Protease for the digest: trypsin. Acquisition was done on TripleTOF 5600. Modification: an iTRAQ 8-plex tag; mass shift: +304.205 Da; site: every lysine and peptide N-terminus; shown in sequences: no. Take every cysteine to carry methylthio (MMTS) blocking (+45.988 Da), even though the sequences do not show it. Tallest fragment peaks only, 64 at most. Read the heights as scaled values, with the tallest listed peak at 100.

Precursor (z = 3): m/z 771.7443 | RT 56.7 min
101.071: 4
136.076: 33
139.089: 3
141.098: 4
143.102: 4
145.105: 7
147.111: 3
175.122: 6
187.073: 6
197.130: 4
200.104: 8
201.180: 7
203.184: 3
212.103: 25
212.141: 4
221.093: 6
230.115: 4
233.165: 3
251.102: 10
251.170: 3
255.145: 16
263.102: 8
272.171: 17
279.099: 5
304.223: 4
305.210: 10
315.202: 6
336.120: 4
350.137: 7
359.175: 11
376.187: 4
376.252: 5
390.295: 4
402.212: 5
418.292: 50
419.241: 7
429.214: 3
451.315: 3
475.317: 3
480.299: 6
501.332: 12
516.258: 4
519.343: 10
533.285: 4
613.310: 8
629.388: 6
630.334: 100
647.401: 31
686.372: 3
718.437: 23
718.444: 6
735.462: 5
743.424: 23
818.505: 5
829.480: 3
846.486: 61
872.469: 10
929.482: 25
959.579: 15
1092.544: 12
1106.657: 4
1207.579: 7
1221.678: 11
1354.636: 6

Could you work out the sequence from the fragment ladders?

The precursor has m/z 771.7443 and charge 3+, which gives a neutral mass of 2312.211 Da.

The y-ion series, read from the C-terminus, with a start of 19.018 (water plus a proton):
y1 175.122: +156.104 = R
y2 272.171: +97.049 = P
y3 419.241: +147.070 = F
y4 533.285: +114.044 = N
y5 630.334: +97.049 = P
y6 743.424: +113.090 = L/I
y7 872.469: +129.045 = E
y8 929.482: +57.013 = G
y9 1092.544: +163.062 = Y
y10 1207.579: +115.035 = D
y11 1354.636: +147.057 = F
Last y -> MH+ (whole peptide): 958.58 = a stretch of undetermined residues

b series, read from the N-terminus, beginning at a proton (1.007):
b1 418.292: +417.285 = L/I with the terminal +304.21
b2 519.343: +101.051 = T
b3 647.401: +128.058 = Q
b4 718.444: +71.043 = A
b5 846.486: +128.042 = Q
b6 959.579: +113.093 = L/I
b7 1106.657: +147.078 = F
b8 1221.678: +115.021 = D

Peptide match LTQAQIFDYGEIPNFPR; calc. mass 2312.211 Da. Caveat: nothing in these steps tells L from I.

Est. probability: 99%
Peak labels: y1 +R 175.122, y2 +P 272.171, y3 +F 419.241, y4 +N 533.285, y5 +P 630.334, y6 +I 743.424, y7 +E 872.469, y8 +G 929.482, y9 +Y 1092.544, y10 +D 1207.579, y11 +F 1354.636, b1 +L 418.292, b2 +T 519.343, b3 +Q 647.401, b4 +A 718.444, b5 +Q 846.486, b6 +I 959.579, b7 +F 1106.657, b8 +D 1221.678, y2-NH3 255.145, y3-NH3 402.212, y4-NH3 516.258, y5-NH3 613.310, b2-H2O 501.332, b3-H2O 629.388, b5-NH3 829.480, a1 390.295, a5 818.505, GE internal 187.073, QA internal 200.104, PN internal 212.103, YG internal 221.093, TQ internal 230.115, DY-CO internal 251.102, FD internal 263.102, DY internal 279.099, DYG internal 336.120, IFD internal 376.187, imm. Q 101.071, imm. Y 136.076, cleaved tag 305.210